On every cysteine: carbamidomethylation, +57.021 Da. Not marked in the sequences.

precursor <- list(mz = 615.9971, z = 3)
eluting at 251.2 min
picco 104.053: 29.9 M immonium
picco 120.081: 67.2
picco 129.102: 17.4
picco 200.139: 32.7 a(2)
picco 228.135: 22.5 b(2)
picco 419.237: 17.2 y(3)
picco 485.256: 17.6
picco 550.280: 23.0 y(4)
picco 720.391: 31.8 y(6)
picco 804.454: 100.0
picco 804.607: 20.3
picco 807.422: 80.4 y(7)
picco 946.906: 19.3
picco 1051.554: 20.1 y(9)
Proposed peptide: NLANPTALMLSAVMMLR
How sure: good, 90%
Other contenders: -
Mods: none
Elemental formula: C79H140N22O22S3
Calculated monoisotopic mass: 1844.9675 Da
Precursor error: +1.1 ppm
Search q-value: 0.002
Stretches of unproven order: N1-L2, A3-L8, M9-L10, A12-V13, M15-R17

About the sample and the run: Proteins were subjected to digestion with trypsin. The measurements were made on Q Exactive.